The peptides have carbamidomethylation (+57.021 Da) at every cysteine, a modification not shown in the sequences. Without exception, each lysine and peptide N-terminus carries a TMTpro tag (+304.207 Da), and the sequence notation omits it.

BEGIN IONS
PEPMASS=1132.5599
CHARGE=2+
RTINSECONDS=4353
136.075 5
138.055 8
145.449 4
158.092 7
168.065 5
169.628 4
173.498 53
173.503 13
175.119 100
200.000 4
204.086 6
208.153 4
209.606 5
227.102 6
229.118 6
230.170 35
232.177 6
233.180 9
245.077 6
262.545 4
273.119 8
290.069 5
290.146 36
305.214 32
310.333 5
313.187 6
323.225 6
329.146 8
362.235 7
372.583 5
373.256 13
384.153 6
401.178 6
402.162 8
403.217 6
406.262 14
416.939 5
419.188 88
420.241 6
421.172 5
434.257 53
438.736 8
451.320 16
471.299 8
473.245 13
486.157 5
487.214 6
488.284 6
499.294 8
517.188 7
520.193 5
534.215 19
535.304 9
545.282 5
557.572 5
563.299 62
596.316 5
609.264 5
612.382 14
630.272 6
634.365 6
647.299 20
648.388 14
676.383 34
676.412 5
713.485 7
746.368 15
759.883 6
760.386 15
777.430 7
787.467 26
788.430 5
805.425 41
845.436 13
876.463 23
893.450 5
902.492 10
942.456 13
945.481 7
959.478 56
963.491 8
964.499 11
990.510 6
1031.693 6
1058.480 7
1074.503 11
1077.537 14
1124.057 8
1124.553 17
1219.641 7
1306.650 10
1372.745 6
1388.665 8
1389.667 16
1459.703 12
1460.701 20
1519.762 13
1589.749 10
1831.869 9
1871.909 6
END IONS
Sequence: EEIEASNIDNVVLDEDR (confidence 99%)
Modifications: only the fixed ones | Elemental formula: C88[13C]7H155N23[15N]2O38 | Theoretical neutral mass: 2263.1140 Da | Error: -3.9 ppm | Share of listed intensity explained: 60% | Backbone bonds with an ion: 16 of 16 | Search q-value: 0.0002 | Organism: Rattus norvegicus | Order not fixed by the main ion series: none
Marked peaks: 175.119 is y1, 419.188 is y3, 563.299 is b2, 959.478 is y8, 434.257 is b1, 805.425 is b4, 290.146 is y2, 676.383 is b3, 305.214 is tag ion, 876.463 is b5, 1460.701 is y13 iso1, 647.299 is y5, 534.215 is y4, 1124.553 is parent-17^2+ iso1, 746.368 is y6, 1077.537 is b7, 406.262 is a1, 648.388 is a3, 845.436 is y7, 942.456 is y8-17, 1459.703 is y13, 1074.503 is y9, 535.304 is a2, 329.146 is internal DNV, 963.491 is b6, 273.119 is y2-17, 1388.665 is y12, 1124.057 is parent-17^2+, 402.162 is y3-17, 777.430 is a4, 158.092 is y1-17, 945.481 is b6-18, 517.188 is y4-17, 313.187 is internal NVV, 630.272 is y5-17, 229.118 is internal ID, 401.178 is y3-18, 245.077 is internal DE

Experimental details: The biological material was derived from Rattus norvegicus. Recorded for this sample: material: whole brain. The proteins had been digested by trypsin. Measured on Orbitrap Fusion (HCD).